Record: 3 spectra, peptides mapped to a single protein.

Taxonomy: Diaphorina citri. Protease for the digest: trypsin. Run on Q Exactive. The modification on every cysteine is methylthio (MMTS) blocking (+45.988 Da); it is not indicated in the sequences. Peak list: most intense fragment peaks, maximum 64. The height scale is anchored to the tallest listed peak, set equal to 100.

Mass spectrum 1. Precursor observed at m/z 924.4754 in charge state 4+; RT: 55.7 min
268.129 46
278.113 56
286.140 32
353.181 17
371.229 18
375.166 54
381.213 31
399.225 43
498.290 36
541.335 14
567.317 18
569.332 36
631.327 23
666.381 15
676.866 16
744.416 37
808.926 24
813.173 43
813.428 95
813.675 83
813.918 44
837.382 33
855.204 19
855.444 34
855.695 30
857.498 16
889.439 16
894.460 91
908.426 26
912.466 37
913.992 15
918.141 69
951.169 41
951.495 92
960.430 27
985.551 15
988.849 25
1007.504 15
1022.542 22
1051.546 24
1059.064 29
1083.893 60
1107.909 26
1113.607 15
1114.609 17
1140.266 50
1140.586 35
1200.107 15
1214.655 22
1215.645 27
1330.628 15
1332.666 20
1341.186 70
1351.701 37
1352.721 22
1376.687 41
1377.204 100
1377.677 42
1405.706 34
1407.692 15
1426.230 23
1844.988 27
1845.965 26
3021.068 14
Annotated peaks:
631.327 y(5)
744.416 y(6) +I
857.498 y(7) +I
985.551 y(8) +Q
1113.607 y(9) +Q
1214.655 y(10) +T
1351.701 y(11) +H
1844.988 y(16)
1200.107 y(21)^2+
1341.186 y(24)^2+ +PNA
894.460 y(24)^3+
1376.687 y(25)^2+ +A
918.141 y(25)^3+
1426.230 y(26)^2+ +V
951.169 y(26)^3+
988.849 y(27)^3+ +L
1022.542 y(28)^3+ +T
1051.546 y(29)^3+ +S
1083.893 y(30)^3+ +P
278.113 b(2) +NY
375.166 b(3) +P
913.992 y(16)-H2O^2+
1332.666 y(24)-NH3^2+
268.129 int. PST-H2O
286.140 int. PST
353.181 int. PAPS
399.225 int. PSTL
498.290 int. PSTLV
567.317 int. PAPSTL
569.332 int. PSTLVA
951.495 y(26)^3+ M+1
1114.609 y(9) M+1
Best match: NYPAPSTLVAPNAPADRDPPLADHTQQIIWQAAR, secure, 99%

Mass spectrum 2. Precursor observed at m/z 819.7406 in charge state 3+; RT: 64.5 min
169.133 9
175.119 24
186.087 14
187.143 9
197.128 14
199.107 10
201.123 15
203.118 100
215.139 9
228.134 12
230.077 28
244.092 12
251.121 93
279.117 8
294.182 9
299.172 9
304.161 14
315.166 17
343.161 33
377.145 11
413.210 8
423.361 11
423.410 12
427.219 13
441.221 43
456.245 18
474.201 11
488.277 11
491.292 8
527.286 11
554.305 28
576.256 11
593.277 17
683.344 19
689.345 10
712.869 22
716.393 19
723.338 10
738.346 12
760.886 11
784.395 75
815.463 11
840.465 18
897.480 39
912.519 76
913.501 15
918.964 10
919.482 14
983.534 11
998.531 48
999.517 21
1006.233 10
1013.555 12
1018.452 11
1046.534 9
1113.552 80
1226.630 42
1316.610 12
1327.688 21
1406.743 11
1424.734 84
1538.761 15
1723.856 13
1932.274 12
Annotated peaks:
175.119 y(1) +R
304.161 y(2) +E
441.221 y(3) +H
554.305 y(4) +I
683.344 y(5) +E
784.395 y(6) +T
897.480 y(7) +L
998.531 y(8) +T
1113.552 y(9) +D
1226.630 y(10) +L
1327.688 y(11) +T
1424.734 y(12) +P
712.869 y(12)^2+
1538.761 y(13) +N
1723.856 y(15) +AN
918.964 y(16)^2+ +I
279.117 b(2) +FM
1406.743 y(12)-H2O
760.886 y(13)-H2O^2+
251.121 a(2)
186.087 int. AN
187.143 int. TL-CO
197.128 int. TL-H2O
199.107 int. PT
215.139 int. TL
228.134 int. GGL
230.077 int. DGG
299.172 int. IAN
343.161 int. DGGL
427.219 int. PTLD
Best match: FMDGGLIANNPTLDTLTEIHER, secure, 99%
Probably mixed in: KYGLYYDDLANETPVVEEALR, charge 3, m/z 820.08; its peaks: y(6) 716.393, y(7) 815.463, y(8) 912.519, y(9) 1013.555, b(8) 1018.452, b(11) 1316.610

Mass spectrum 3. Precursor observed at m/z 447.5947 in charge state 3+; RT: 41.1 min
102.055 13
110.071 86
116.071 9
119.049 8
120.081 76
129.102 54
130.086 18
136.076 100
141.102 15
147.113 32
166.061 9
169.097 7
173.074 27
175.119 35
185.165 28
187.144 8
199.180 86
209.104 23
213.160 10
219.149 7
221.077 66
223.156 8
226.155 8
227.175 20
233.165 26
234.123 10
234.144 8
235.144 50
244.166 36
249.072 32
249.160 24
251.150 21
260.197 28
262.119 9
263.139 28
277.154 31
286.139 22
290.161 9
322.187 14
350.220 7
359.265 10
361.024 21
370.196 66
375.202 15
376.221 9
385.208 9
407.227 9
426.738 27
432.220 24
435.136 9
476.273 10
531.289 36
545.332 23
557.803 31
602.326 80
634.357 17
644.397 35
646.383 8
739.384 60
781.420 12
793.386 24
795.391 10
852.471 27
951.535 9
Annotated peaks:
175.119 y(1) +R
375.202 y(3) +AE
432.220 y(4) +G
531.289 y(5) +V
602.326 y(6) +A
739.384 y(7) +H
370.196 y(7)^2+
852.471 y(8) +L
426.738 y(8)^2+
951.535 y(9) +V
476.273 y(9)^2+
557.803 y(10)^2+ +Y
227.175 b(2) +IL
199.180 a(2)
185.165 int. VL-CO
209.104 int. HA
213.160 int. VL
223.156 int. LH-CO
235.144 int. YV-CO
249.160 int. LY-CO
251.150 int. LH
263.139 int. YV
277.154 int. LY
322.187 int. LHA
350.220 int. VLH
376.221 int. LYV
102.055 imm(E)
110.071 imm(H)
136.076 imm(Y)
Best match: ILYVLHAVGAER, secure, 99%

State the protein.
85/88 kDa calcium-independent phospholipase A2-like (LOC103507537, A0A3Q0IPD4).

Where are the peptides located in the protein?
ILYVLHAVGAER (46-57), NYPAPSTLVAPNAPADRDPPLADHTQQIIWQAAR (228-261), FMDGGLIANNPTLDTLTEIHER (276-297).

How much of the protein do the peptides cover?
The peptides cover 68 of the 429 residues, i.e. 16%.